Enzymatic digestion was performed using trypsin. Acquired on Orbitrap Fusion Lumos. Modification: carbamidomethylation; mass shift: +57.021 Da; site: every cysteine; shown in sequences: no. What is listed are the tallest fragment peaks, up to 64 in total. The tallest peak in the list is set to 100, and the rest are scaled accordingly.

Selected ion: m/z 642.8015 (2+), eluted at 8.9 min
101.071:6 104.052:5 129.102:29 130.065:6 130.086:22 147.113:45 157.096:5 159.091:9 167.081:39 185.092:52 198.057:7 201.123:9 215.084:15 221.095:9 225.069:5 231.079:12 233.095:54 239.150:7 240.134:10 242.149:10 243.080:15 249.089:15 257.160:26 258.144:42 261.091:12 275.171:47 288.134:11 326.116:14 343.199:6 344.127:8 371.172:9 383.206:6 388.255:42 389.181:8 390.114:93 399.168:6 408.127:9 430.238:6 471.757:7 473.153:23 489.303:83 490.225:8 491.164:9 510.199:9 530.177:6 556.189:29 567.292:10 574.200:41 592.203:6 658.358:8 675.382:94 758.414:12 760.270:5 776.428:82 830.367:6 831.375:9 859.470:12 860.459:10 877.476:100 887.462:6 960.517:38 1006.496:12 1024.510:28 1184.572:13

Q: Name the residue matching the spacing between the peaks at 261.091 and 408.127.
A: The distance between the peaks is 147.036, which fits the residue mass of methionine (M) with oxidation, 147.035.

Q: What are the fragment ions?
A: 147.113: y1 +K, 275.171: y2 +Q, 388.255: y3 +L, 489.303: y4 +T, 675.382: y5 +W, 776.428: y6 +T, 877.476: y7 +T, 1024.510: y8 +M(ox), 261.091: b2 +EM, 408.127: b3 +M(ox), 129.102: y1-H2O, 130.086: y1-NH3, 257.160: y2-H2O, 258.144: y2-NH3, 658.358: y5-NH3, 758.414: y6-H2O, 859.470: y7-H2O, 430.238: y7-H2O++, 960.517: y8-CH4SO, 1006.496: y8-H2O, 243.080: b2-H2O, 344.127: b3-CH4SO, 390.114: b3-H2O, 491.164: b4-H2O, 592.203: b5-H2O, 233.095: a2, 221.095: int. M(ox)T-CO, 231.079: int. M(ox)T-H2O, 242.149: int. LQ, 249.089: int. M(ox)T, 288.134: int. TW, 343.199: int. TLQ, 371.172: int. TTW-H2O, 389.181: int. TTW, 490.225: int. TTWT, 101.071: immonium Q, 104.052: immonium M, 159.091: immonium W

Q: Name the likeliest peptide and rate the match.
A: EMM(ox)TTWTLQK
How sure: 99%
Could also be: n/a

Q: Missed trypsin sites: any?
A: It has none.